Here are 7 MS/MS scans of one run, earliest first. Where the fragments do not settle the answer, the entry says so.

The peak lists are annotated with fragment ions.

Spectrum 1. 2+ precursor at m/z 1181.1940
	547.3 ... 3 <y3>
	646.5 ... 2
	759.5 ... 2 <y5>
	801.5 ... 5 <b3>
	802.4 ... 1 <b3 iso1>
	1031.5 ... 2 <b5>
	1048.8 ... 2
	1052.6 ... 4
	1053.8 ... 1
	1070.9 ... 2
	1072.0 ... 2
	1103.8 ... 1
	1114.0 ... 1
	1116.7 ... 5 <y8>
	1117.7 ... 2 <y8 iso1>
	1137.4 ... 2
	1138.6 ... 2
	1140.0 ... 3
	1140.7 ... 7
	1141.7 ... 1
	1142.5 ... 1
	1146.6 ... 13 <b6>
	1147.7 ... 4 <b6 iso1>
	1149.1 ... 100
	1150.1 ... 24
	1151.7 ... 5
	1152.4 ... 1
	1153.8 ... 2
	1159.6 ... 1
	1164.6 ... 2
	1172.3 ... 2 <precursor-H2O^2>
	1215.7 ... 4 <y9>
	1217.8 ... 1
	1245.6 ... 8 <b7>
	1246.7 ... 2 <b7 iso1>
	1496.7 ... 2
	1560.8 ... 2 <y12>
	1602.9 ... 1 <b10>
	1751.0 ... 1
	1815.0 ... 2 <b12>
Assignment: (tmt)-VK(tmt)DTEDVPM(ox)ILVGNK(tmt)
Match probability: 99%
PTMs: a TMT 6/10/11-plex tag on the N-terminus, a TMT 6/10/11-plex tag on K2, oxidation on M9 and a TMT 6/10/11-plex tag on K15; Calculated mass: 2360.3594 Da; Bond coverage: 6 of 14; Observed mass: 2360.373 Da; Order taken from the database: V1-D3, T4-E5, P8-I10, L11-V12, G13-K15

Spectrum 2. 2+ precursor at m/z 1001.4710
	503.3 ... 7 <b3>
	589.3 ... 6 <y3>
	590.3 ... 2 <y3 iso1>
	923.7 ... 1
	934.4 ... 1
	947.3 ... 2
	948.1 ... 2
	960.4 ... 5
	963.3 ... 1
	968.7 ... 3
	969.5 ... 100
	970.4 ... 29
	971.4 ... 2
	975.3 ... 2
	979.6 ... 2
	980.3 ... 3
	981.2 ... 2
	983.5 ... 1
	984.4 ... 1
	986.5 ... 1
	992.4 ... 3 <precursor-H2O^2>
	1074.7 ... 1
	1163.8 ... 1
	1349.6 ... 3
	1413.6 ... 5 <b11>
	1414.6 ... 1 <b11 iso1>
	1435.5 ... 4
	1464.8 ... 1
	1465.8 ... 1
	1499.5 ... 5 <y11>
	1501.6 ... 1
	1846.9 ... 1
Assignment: (tmt)-GTDIM(ox)YTGTLDC(nem)WR
Match probability: 60%
Observed mass: 2000.927 Da

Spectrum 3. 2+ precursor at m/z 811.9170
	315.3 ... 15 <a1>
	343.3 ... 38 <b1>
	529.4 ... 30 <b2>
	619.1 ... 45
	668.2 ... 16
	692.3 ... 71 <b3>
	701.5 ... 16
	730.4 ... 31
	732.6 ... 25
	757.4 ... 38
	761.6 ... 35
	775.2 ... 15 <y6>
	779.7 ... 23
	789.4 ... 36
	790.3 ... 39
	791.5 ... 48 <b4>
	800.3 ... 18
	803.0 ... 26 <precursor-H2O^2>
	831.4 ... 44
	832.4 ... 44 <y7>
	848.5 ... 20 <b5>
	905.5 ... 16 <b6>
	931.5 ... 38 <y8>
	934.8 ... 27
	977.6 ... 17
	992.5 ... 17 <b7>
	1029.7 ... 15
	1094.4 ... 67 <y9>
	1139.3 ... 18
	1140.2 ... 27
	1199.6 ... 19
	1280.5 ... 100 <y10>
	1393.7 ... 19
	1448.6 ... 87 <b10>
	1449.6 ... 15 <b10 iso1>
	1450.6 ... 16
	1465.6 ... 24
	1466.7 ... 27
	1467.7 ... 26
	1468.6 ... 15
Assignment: (tmt)-LWYVGGSC(nem)LDR
Match probability: 99%
PTMs: a TMT 6/10/11-plex tag on the N-terminus and N-ethylmaleimide on C8; Calculated mass: 1621.8126 Da; Bond coverage: 8 of 10; Observed mass: 1621.819 Da; Order taken from the database: C8-D10

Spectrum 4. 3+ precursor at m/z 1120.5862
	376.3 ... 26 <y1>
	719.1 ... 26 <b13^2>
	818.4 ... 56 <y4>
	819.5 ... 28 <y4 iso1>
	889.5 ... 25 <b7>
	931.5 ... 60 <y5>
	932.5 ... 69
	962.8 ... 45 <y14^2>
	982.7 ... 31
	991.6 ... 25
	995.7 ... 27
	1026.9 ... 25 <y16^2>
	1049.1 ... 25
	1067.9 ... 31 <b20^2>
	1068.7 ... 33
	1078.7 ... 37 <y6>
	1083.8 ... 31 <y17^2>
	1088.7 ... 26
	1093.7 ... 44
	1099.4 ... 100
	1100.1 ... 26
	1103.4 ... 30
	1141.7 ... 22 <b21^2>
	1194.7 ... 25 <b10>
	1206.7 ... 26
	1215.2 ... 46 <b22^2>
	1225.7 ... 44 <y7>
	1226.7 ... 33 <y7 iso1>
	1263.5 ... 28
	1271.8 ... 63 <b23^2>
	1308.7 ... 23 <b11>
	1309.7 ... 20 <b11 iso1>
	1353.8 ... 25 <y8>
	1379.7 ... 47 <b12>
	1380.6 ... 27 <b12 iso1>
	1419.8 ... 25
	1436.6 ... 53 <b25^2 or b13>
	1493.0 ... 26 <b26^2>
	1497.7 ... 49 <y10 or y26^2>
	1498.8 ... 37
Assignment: (tmt)-HVGPGVLSM(ox)ANAGPNTNGSQFFIC(nem)TIK(tmt)
Match probability: 90%
PTMs: a TMT 6/10/11-plex tag on the N-terminus, oxidation on M9, N-ethylmaleimide on C24 and a TMT 6/10/11-plex tag on K27; Calculated mass: 3358.7208 Da; Bond coverage: 11 of 26; Observed mass: 3358.737 Da; Order taken from the database: H1-L7, S8-A10, P14-S19, C24-I26

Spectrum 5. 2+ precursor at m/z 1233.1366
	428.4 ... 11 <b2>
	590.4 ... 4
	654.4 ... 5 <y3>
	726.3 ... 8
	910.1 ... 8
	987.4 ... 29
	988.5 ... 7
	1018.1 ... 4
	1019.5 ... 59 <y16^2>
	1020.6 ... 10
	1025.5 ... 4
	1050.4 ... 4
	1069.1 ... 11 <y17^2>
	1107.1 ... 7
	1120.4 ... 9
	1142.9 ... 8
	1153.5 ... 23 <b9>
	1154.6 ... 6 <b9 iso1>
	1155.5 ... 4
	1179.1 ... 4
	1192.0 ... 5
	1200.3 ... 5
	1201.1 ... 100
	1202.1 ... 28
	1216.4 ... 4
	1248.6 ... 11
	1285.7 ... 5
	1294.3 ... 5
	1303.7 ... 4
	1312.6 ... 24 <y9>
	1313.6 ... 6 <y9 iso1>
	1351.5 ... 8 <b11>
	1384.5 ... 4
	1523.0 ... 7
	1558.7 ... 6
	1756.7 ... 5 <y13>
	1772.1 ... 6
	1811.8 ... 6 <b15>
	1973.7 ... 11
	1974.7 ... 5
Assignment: (tmt)-VVPPSPMTDPTMLTDM(ox)MK(tmt)
Match probability: 45%
Could also be: (tmt)-VVPPSPMTDPTMLTDMM(ox)K(tmt), 45%
Observed mass: 2464.259 Da

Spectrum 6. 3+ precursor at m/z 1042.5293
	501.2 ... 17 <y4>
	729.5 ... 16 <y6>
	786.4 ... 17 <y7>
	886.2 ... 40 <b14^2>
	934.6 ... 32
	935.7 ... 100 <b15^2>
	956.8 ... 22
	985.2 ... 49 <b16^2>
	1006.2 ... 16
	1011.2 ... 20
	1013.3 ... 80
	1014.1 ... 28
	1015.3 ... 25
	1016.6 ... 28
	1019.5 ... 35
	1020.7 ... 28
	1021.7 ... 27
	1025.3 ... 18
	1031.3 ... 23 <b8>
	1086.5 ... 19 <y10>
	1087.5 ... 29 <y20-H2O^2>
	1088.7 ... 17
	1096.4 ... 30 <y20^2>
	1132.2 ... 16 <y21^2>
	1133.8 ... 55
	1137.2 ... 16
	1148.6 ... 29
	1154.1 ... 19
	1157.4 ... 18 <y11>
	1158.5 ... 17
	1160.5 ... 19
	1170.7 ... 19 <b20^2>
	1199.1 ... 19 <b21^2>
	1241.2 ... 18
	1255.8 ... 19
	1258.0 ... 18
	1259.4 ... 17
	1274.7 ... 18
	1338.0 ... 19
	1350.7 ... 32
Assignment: (tmt)-NM(ox)ITGTAPLDGC(nem)ILVVAANDGPMPQTR
Match probability: 90%
PTMs: a TMT 6/10/11-plex tag on the N-terminus, oxidation on M2 and N-ethylmaleimide on C12; Calculated mass: 3124.5558 Da; Bond coverage: 10 of 26; Observed mass: 3124.566 Da; Order taken from the database: N1-T6, L9-L14, A18-D20, P22-M23, P24-R27

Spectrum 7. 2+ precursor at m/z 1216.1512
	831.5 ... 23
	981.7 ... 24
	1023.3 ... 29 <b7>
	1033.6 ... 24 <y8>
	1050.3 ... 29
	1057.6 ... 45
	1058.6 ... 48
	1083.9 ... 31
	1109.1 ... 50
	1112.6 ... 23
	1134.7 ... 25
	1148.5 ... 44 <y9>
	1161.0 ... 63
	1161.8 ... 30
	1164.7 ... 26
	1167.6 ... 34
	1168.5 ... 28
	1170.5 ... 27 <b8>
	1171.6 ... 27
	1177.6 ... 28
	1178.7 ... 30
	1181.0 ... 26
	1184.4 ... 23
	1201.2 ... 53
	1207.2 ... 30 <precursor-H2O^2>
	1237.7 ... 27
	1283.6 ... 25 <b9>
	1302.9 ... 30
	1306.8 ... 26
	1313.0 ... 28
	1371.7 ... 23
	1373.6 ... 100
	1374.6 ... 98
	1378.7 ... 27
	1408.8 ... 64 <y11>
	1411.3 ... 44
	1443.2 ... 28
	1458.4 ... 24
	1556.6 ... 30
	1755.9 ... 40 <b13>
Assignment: (tmt)-ANAPC(nem)VIFIDELDSVGGK(tmt)
Match probability: 90%
PTMs: a TMT 6/10/11-plex tag on the N-terminus, N-ethylmaleimide on C5 and a TMT 6/10/11-plex tag on K18; Calculated mass: 2430.2870 Da; Bond coverage: 5 of 17; Observed mass: 2430.288 Da; Order taken from the database: A1-I7, E11-D13, S14-K18

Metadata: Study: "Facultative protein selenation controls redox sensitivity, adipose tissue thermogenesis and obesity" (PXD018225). Derived from Mus musculus. The study developed a mass spectrometric method to detect selenium incorporated into proteins in place of sulfur, focusing on thermogenic adipose tissue in mice. It examined facultative selenocysteine incorporation at cysteine sites such as UCP1 C253 and the effect of dietary selenium supplementation. Enzymatic digestion was performed using trypsin. Recorded with CID fragmentation (instrument: LTQ Orbitrap Velos). Fragments were measured at unit resolution, so match them within 0.5 m/z.